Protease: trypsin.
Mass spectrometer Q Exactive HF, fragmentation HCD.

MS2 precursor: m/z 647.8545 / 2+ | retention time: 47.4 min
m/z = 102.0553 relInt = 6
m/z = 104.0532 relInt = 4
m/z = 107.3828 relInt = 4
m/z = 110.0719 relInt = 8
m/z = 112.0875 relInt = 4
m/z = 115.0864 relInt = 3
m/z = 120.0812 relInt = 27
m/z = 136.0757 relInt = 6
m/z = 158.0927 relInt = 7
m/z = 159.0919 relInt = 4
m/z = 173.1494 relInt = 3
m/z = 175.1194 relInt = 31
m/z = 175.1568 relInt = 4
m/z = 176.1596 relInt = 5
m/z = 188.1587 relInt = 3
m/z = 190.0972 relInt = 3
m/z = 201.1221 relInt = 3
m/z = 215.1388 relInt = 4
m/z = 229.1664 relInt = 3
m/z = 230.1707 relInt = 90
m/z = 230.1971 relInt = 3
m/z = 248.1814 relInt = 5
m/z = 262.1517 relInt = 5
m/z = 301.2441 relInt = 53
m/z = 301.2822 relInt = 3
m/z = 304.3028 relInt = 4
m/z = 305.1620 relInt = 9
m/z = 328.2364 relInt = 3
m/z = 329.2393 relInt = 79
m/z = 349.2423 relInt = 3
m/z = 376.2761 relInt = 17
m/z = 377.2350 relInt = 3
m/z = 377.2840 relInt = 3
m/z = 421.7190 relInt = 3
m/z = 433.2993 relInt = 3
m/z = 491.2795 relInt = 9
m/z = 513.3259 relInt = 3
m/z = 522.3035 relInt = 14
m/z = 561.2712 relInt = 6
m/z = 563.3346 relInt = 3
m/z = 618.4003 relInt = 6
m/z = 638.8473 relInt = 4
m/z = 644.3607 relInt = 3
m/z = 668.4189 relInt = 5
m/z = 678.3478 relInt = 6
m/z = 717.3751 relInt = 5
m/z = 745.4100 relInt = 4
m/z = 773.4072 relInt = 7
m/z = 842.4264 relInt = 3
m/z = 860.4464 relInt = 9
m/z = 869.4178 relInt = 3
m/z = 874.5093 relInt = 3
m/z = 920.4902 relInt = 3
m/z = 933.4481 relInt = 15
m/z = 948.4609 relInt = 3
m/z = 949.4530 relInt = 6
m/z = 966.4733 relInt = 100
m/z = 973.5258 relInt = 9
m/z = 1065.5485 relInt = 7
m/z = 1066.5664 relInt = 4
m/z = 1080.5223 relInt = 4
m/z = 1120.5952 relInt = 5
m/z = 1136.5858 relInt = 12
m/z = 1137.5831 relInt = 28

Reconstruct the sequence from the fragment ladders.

The neutral mass is 1293.694 Da for the 2+ precursor at m/z 647.8545.

Beginning at water plus a proton (19.018), read the y ions from the C-terminus:
y1 175.1194: +156.1016 = R
y? 522.3035: +347.1841 = a gap that this step does not resolve
y? 869.4178: +347.1143 = a gap that this step does not resolve
y? 966.4733: +97.0555 = P
The gap from the last y ion to the whole peptide (MH+) is 328.23, which corresponds to V with the terminal +229.16

The b-ion series, read from the N-terminus, with a start of 1.007 (one proton):
b1 329.2393: +328.2320 = V with the terminal +229.16
b3 513.3259: +184.0866 = a gap that could be P + S
b4 644.3607: +131.0348 = M
b5 773.4072: +129.0465 = E
b6 860.4464: +87.0392 = S
b7 973.5258: +113.0794 = L/I
b8 1120.5952: +147.0694 = F
Delta (MH+ - H2O - last b): 156.10 = R

From b 513.3259, y 869.4178 and the neutral mass: 87.03 = S

Assigned peptide [TMT6plex]-VPSMESLFR, theoretical mass 1293.695 Da. Telling L from I takes more than these masses.

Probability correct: 99%
Peak identities: 175.1194 -> y1 +R | 522.3035 -> y4 +SLF | 869.4178 -> y7 +SME | 966.4733 -> y8 +P | 329.2393 -> b1 +[TMT6plex]-V | 513.3259 -> b3 +PS | 644.3607 -> b4 +M | 773.4072 -> b5 +E | 860.4464 -> b6 +S | 973.5258 -> b7 +L | 1120.5952 -> b8 +F | 158.0927 -> y1-NH3 | 305.1620 -> y2-NH3 | 948.4609 -> y8-H2O | 949.4530 -> y8-NH3 | 842.4264 -> b6-H2O | 301.2441 -> a1 | 745.4100 -> a5 | 638.8473 -> parent-H2O^2 | 201.1221 -> int(SL) | 102.0553 -> imm(E) | 104.0532 -> imm(M) | 112.0875 -> imm(R-NH3) | 120.0812 -> imm(F) | 230.1707 -> whole tag